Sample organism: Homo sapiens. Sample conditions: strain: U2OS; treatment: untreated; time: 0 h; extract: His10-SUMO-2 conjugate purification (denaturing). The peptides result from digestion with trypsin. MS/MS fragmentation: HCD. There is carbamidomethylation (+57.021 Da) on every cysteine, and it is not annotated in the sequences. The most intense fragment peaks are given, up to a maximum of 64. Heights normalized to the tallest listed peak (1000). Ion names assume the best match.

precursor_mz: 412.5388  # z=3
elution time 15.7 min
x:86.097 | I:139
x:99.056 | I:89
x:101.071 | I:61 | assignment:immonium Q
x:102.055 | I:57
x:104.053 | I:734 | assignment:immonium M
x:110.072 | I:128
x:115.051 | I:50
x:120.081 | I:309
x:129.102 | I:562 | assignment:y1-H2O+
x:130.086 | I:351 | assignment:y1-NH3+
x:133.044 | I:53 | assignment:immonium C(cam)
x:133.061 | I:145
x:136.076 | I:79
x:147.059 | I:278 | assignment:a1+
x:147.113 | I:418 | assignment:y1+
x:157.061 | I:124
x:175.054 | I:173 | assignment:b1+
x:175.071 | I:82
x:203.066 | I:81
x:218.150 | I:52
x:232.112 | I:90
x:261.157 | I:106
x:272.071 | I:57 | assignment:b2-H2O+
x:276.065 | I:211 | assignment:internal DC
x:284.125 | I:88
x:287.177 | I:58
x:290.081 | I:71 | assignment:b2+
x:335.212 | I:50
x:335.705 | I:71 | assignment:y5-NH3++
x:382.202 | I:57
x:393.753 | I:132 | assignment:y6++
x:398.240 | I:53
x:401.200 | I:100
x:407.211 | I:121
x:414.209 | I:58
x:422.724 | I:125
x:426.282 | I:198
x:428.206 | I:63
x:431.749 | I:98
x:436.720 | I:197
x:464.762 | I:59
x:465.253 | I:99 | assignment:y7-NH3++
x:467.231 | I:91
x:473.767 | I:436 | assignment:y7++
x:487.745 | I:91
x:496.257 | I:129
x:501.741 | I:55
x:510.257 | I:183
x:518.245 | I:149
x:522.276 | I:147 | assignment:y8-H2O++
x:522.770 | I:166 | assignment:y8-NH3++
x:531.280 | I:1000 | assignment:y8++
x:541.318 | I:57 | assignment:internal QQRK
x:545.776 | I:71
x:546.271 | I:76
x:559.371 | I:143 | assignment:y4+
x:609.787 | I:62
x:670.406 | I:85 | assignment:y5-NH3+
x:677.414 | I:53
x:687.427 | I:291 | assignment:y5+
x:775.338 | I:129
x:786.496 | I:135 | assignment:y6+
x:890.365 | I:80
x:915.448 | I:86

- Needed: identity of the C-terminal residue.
  Lysine (K).

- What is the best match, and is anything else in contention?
  [Carbamyl]-MDCVQQRKK
Assignment confidence: very strong, 99%
Alternative assignments: n/a